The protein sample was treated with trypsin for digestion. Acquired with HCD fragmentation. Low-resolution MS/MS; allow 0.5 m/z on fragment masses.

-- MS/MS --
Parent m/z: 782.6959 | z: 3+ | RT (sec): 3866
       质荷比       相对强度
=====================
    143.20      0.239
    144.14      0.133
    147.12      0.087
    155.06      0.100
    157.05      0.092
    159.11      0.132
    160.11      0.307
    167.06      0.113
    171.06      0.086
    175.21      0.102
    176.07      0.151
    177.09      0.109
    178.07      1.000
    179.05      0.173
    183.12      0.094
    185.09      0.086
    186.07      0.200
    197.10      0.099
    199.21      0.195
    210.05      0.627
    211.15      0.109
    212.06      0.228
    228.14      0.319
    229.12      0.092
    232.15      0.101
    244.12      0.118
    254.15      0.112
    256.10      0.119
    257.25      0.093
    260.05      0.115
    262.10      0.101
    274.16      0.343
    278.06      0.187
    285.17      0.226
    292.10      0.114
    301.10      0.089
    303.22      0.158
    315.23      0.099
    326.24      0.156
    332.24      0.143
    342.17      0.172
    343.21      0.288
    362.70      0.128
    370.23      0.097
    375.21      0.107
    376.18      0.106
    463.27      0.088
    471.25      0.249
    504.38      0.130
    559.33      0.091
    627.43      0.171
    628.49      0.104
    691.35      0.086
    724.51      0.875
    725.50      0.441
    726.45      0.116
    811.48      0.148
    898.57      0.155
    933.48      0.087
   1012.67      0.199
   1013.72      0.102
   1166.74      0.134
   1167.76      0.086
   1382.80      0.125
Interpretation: [Carbamidomethyl]-IGFEWNEDGAGTNSSPGVQPAR
Conf.: fairly high, 85%
Runners-up: none
Modifications: carbamidomethylation on the N-terminus | Calculated mass: 2345.0673 Da | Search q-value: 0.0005 | Observed mass: 2345.066 Da | Stretches of unproven order: W5-E7, D8-T12, G17-V18, P20-A21
Explained peaks:
| m/z | ion |
|---|---|
| 143.20 | a1 |
| 159.11 | imm. W |
| 171.06 | b1 |
| 175.21 | y1 |
| 228.14 | b2 |
| 326.24 | y3-NH3 |
| 343.21 | y3 |
| 375.21 | b3 |
| 471.25 | y4 |
| 504.38 | b4 |
| 627.43 | y6 |
| 724.51 | y7 |
| 725.50 | y7 isotope |
| 811.48 | y8 |
| 898.57 | y9 |
| 933.48 | b7 |
| 1012.67 | y10 |
| 1013.72 | y10 isotope |